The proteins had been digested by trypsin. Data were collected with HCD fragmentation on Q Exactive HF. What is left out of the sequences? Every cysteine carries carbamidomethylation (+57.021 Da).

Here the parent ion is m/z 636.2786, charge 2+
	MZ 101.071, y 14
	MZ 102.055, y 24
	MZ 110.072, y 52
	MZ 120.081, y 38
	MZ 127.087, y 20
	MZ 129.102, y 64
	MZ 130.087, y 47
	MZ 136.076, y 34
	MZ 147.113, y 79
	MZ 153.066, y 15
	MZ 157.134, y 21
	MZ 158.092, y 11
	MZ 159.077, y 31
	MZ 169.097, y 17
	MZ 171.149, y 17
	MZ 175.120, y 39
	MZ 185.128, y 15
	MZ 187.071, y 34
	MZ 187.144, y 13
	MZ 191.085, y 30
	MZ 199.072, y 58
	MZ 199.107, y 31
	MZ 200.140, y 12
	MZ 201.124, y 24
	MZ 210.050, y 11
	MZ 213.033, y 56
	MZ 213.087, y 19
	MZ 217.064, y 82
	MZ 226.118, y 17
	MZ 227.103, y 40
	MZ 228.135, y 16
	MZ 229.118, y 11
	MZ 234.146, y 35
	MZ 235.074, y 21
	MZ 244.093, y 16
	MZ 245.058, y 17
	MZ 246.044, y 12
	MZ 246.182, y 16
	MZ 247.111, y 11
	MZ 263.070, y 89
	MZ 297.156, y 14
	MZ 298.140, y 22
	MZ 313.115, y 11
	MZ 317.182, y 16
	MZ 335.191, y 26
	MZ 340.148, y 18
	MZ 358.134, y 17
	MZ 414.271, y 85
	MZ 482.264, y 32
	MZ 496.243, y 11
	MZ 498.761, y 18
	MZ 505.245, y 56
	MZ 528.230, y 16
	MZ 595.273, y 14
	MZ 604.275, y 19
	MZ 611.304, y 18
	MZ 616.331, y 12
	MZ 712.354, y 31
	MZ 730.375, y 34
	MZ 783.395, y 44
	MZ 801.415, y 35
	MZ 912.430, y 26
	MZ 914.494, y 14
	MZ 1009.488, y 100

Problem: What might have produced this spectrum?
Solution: M[Oxidation]DPEATEFTSK (0.99)

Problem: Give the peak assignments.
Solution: [(102.055, "immonium E"), (120.081, "immonium F"), (129.102, "y1-H2O"), (130.087, "y1-NH3"), (147.113, "y1"), (199.072, "b2-CH4SO"), (234.146, "y2"), (235.074, "a2"), (245.058, "b2-H2O"), (263.070, "b2"), (297.156, "y5-H2O^2"), (298.140, "internal PEA"), (317.182, "y3-H2O"), (335.191, "y3"), (482.264, "y4"), (496.243, "y9-H2O^2"), (505.245, "y9^2"), (528.230, "internal PEATE"), (604.275, "precursor-CH4SO^2"), (611.304, "y5"), (712.354, "y6"), (783.395, "y7"), (912.430, "y8"), (1009.488, "y9")]

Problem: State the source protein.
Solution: Probable replication factor A 73 kDa subunit (rpa-1, Q19537, Caenorhabditis elegans), residues 363 to 373.

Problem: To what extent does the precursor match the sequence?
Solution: The m/z calculates to 636.2766, so the error is +3.1 ppm.

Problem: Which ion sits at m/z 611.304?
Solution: mz=611.304; ion=y5; description=the last 5 residues (EFTSK), charge 1+